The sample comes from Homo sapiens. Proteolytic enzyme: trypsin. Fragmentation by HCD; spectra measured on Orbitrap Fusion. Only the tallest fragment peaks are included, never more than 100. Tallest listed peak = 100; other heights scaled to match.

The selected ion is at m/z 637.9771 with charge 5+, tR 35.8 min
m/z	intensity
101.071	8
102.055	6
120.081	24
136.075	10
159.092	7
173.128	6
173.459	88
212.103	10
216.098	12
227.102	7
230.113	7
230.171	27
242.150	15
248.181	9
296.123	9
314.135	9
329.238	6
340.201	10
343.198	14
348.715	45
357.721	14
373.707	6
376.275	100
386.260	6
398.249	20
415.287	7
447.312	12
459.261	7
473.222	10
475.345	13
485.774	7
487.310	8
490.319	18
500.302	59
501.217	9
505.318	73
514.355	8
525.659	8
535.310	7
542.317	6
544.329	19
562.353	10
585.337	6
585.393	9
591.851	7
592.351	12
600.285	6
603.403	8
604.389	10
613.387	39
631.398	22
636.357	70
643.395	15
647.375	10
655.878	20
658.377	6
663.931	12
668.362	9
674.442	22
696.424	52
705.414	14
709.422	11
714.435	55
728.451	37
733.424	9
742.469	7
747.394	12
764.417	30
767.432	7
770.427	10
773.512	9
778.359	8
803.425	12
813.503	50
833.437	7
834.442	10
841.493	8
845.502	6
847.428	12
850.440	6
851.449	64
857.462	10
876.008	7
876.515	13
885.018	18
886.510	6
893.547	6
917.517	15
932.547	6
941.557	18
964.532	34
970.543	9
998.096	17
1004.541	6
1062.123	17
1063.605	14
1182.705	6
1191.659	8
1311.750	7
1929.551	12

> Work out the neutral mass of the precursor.
3184.849 Da, obtained as 5 × (m/z − 1.00728).

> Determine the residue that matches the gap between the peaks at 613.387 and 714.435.
The step is 101.048; threonine (T) has residue mass 101.048 and matches it.

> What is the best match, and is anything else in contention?
(+229.16)-VGNLTVVGK(+229.16)EPESILQVLSQMEK(+229.16)
Estimated confidence: confident, 99%

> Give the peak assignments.
101.071 = imm(Q) | 102.055 = imm(E) | 216.098 = internal-SQ | 227.102 = internal-EP | 230.171 = cleaved tag | 242.150 = internal-LQ | 296.123 = internal-PES-H2O | 314.135 = internal-PES | 329.238 = b1 | 373.707 = y4-H2O^2 | 376.275 = y1 | 386.260 = b2 | 415.287 = internal-GK(+229.16) | 487.310 = y2-H2O | 500.302 = b3 | 505.318 = y2 | 514.355 = internal-VGK(+229.16) | 544.329 = internal-GK(+229.16)E | 585.393 = a4 | 613.387 = b4 | 636.357 = y3 | 643.395 = internal-VGK(+229.16)E | 663.931 = b9^2 | 668.362 = internal-PESILQ | 696.424 = b5-H2O | 709.422 = y10^2 | 714.435 = b5 | 728.451 = b10^2 | 747.394 = y4-NH3 | 764.417 = y4 | 813.503 = b6 | 833.437 = y5-H2O | 841.493 = b12^2 | 851.449 = y5 | 857.462 = y13-NH3^2 | 876.008 = b13-H2O^2 | 876.515 = b13-H2O^2 isotope | 885.018 = b13^2 | 932.547 = b14-H2O^2 | 941.557 = b14^2 | 964.532 = y6 | 998.096 = b15^2 | 1062.123 = b16^2 | 1063.605 = y7 | 1191.659 = y8

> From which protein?
Aspartate aminotransferase, cytoplasmic (GOT1, P17174), residues 268 to 290.